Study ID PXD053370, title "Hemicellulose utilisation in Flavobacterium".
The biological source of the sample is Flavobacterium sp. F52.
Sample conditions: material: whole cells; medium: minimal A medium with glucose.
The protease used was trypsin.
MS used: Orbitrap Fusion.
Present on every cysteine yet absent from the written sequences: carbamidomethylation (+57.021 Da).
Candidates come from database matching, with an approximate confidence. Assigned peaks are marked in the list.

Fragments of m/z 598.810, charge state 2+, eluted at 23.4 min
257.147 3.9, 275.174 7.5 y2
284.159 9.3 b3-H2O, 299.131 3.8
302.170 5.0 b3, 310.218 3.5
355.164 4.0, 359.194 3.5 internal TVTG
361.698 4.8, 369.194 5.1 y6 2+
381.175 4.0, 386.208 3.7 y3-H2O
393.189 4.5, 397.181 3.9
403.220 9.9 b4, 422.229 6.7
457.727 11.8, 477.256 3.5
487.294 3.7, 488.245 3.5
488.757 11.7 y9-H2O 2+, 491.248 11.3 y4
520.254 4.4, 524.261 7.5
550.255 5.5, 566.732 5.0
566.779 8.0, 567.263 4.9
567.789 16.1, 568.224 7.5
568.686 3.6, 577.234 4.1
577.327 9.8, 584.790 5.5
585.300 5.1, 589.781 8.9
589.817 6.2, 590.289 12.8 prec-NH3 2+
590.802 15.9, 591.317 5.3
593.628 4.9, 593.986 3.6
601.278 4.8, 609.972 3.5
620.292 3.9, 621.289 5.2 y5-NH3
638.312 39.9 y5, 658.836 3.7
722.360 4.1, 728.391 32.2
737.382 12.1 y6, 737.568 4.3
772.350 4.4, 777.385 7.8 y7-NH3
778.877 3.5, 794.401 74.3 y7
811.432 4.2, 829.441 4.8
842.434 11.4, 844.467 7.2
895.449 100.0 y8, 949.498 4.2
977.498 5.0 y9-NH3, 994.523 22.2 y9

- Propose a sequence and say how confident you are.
  TTVTGVFSEQK, 99%

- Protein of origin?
  SprA (NU08_4010, A0A444VTE5, Flavobacterium anhuiense), residues 252 to 262; number of other genes with the same peptide: 2.

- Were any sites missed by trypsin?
  Zero missed sites.

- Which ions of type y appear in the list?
  y2, y4, y5, y6, y7, y8 and y9.